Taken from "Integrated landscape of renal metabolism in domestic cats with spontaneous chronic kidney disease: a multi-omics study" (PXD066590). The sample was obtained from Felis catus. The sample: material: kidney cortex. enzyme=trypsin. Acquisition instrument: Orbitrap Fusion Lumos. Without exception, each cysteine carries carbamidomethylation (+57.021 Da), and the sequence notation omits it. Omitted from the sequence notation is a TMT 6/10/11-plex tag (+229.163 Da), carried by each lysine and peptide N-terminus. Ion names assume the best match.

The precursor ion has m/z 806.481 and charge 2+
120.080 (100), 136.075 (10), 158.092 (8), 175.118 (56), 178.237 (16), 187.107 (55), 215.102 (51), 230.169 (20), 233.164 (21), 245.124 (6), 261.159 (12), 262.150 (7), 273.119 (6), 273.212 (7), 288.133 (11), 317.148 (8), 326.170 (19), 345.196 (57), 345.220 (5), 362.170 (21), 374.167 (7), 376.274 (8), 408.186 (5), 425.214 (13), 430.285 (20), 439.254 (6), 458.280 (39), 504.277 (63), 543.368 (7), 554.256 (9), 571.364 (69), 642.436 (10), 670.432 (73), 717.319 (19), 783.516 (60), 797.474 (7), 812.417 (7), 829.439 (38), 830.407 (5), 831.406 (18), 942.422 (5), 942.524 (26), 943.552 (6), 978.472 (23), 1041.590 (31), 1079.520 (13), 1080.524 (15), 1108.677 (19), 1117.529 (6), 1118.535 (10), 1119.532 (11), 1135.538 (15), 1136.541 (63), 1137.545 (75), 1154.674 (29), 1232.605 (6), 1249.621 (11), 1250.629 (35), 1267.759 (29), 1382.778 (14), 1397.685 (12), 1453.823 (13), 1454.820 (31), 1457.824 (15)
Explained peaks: 158.092 y1-NH3, 175.118 y1, 230.169 intact tag, 273.119 y2-NH3, 326.170 PLD internal, 345.196 b1, 374.167 y3-NH3, 430.285 a2, 439.254 LPLD internal, 458.280 b2, 504.277 y4, 543.368 a3, 571.364 b3, 642.436 a4, 670.432 b4, 783.516 b5, 797.474 p-H2O 2+, 812.417 y7-NH3, 829.439 y7, 942.524 y8, 1041.590 y9, 1108.677 b8, 1154.674 y10, 1267.759 y11
Rank 1: DILVLPLDLTDR
Match confidence: 99%
PTMs: only the fixed ones
Elemental formula: C70[13C]4H127N16[15N]O22
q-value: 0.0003
Species: Felis catus
Order not fixed by the main ion series: P6-D8, L9-D11